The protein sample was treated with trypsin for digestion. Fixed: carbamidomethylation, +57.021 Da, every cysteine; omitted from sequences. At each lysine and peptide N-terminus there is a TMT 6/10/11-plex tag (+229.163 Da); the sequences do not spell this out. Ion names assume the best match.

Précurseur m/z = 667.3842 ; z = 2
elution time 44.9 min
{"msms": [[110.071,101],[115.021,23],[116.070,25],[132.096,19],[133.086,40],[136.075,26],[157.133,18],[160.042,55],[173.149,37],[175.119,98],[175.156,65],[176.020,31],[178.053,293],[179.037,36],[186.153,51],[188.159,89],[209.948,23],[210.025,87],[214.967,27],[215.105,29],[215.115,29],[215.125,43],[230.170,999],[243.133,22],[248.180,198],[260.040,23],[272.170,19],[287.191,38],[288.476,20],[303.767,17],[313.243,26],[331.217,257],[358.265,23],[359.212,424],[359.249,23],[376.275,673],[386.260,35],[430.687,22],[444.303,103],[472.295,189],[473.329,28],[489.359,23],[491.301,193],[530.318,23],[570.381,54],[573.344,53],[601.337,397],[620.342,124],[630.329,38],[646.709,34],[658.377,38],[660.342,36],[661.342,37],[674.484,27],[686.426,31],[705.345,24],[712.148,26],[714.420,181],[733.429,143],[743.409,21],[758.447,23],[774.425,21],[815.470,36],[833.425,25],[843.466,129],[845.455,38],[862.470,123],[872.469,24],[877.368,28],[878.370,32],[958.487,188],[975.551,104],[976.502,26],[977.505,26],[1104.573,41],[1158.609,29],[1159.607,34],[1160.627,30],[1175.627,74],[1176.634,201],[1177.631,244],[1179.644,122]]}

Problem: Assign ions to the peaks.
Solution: 376.275 y1 +K; 491.301 y2 +D; 620.342 y3 +E; 733.429 y4 +L; 862.470 y5 +E; 975.551 y6 +I; 359.212 b1 +E; 472.295 b2 +I; 601.337 b3 +E; 714.420 b4 +L; 843.466 b5 +E; 958.487 b6 +D; 358.265 y1-H2O; 359.249 y1-NH3; 331.217 a1; 444.303 a2; 573.344 a3; 686.426 a4; 815.470 a5; 658.377 p-H2O²⁺; 243.133 int. IE; 230.170 cleaved tag

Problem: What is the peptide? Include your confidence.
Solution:
#1 EIELEDK, probability 0.99

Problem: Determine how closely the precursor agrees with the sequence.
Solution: Theory gives m/z 667.3844; the error is then -0.3 ppm.

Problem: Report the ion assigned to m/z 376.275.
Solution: Peak m/z 376.275 -> y1: the last residue (K), charge 1+.

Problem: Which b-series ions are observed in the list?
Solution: b1, b2, b3, b4, b5 and b6.

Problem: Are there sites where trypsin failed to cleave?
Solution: Missed cleavages: none.